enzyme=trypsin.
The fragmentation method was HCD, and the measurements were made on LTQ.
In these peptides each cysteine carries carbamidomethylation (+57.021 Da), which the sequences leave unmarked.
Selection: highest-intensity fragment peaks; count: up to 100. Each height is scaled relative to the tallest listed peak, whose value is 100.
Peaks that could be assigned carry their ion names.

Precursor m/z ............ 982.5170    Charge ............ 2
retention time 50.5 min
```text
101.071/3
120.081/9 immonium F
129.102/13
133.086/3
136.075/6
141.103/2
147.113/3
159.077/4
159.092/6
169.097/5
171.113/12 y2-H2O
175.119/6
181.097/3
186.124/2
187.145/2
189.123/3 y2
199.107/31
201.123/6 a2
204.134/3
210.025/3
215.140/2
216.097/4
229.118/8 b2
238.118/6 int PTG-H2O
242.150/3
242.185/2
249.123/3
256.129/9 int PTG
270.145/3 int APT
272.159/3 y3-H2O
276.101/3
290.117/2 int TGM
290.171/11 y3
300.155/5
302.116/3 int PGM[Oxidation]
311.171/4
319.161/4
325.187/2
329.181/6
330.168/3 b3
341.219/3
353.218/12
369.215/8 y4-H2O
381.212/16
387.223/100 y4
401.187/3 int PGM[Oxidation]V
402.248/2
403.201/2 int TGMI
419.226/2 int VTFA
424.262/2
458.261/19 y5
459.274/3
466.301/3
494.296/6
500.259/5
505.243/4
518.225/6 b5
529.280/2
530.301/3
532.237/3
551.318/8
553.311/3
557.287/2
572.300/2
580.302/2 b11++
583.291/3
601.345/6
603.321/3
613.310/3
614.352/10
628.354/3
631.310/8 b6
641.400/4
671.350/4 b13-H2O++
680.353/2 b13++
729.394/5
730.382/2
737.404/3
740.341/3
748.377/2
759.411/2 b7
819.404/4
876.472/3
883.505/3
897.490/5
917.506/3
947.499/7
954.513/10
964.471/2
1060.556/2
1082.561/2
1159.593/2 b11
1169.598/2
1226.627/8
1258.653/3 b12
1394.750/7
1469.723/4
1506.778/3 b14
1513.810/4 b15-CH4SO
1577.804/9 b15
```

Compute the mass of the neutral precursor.
From (m/z − 1.00728) × 2 we get 1963.019 Da.

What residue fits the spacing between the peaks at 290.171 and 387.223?
Observed 97.052, residue mass 97.053, matched to proline (P).

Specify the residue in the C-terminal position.
Leucine or isoleucine, L/I.

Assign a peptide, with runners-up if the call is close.
* VETGMIKPGM[Oxidation]VVTFAPTGL | 95%
* VETGMIKP[Oxidation]GMVVTFAPTGL | 5%
The fragments leave the site open.

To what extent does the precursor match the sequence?
Error in ppm: +1.8 (calculated m/z 982.5152).